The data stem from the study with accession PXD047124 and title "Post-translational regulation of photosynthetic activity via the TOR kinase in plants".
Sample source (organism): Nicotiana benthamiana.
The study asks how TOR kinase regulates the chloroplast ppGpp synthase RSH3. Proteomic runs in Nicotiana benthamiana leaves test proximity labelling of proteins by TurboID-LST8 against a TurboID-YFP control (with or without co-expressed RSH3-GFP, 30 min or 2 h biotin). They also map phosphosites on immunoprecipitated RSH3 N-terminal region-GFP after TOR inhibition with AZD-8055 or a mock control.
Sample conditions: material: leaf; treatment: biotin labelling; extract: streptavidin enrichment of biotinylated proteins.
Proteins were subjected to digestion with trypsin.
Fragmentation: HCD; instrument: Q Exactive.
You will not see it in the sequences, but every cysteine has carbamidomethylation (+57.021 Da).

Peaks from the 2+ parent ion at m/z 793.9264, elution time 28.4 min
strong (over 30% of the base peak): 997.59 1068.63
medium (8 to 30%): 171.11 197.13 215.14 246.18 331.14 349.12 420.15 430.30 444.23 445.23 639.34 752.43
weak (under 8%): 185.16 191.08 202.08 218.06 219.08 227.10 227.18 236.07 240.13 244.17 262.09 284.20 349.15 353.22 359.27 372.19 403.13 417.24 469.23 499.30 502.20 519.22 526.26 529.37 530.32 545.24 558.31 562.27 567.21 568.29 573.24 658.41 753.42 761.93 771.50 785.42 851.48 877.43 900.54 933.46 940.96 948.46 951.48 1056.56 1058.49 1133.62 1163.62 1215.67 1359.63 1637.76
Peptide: VASNM[Oxidation]APELEVAIVK (prob. 0.99)
PTMs: oxidation on M5
Molecular formula: C69H119N17O23S
Mass error: -0.2 ppm
Intensity explained: 63%
Cleavages seen: 11 of 14
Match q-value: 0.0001
Measured neutral mass: 1585.838 Da
Residues whose order the peaks leave open: V1-A2, S3-N4, V14-K15
Interpreted peaks:
171.11: b2
191.08: internal M[Oxidation]A-CO
202.08: internal SN
219.08: internal M[Oxidation]A
227.10: internal PE
240.13: b3-H2O
246.18: y2
262.09: internal NM[Oxidation]
284.20: internal VAI
349.12: internal SNM[Oxidation]
359.27: y3
372.19: b4
420.15: internal ASNM[Oxidation]
430.30: y4
469.23: internal PELE
499.30: y9++
502.20: b5-NH3
519.22: b5
526.26: b6-CH4SO
529.37: y5
568.29: internal PELEV
573.24: b6-NH3
639.34: internal PELEVA
658.41: y6
761.93: precursor-CH4SO++
771.50: y7
785.42: precursor-NH3++
900.54: y8
997.59: y9
1058.49: b10
1068.63: y10
1215.67: y11